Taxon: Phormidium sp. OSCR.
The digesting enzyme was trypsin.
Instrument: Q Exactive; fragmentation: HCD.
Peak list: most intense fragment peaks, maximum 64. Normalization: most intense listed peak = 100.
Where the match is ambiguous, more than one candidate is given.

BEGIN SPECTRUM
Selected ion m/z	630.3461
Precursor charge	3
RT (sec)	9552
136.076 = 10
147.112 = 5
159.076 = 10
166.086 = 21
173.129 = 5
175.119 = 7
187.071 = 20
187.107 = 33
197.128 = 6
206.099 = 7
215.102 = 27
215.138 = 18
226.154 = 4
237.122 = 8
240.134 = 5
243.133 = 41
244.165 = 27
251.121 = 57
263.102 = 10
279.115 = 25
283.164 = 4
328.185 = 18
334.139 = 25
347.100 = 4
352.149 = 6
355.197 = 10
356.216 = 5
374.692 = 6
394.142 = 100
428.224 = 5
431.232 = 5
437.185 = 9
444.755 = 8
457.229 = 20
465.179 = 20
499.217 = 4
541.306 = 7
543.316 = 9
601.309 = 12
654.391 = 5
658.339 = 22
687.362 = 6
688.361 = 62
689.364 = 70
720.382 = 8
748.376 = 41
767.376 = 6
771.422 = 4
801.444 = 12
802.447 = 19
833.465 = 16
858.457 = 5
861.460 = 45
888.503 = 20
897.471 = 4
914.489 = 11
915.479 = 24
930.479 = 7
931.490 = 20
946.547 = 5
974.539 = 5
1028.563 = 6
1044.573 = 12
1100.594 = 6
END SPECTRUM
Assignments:
y1 +K 147.112
y2 +P 244.165
y3 2+ +E 187.107
y5 +GI 543.316
y6 +N(+0.98) 658.339
y7 +L 771.422
y8 +S 858.457
y9 +G 915.479
y10 +I 1028.563
b5 601.309
b6 +F 748.376
b6 2+ 374.692
b7 +I 861.460
b7 2+ 431.232
b8 +I 974.539
y2-H2O 226.154
y3-H2O 355.197
y9-H2O 897.471
b10-H2O 1100.594
a6 720.382
a7 833.465
a8 946.547
immonium Y 136.076
Plausible peptides: {"RPPSYFIIGSLN(+0.98)GIEPK": 0.99}
Molecular formula: C88H137N21O25 | Error: +3.7 ppm | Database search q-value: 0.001 | Measured neutral mass: 1888.016 Da | Stretches of unproven order: R1-Y5, G13-I14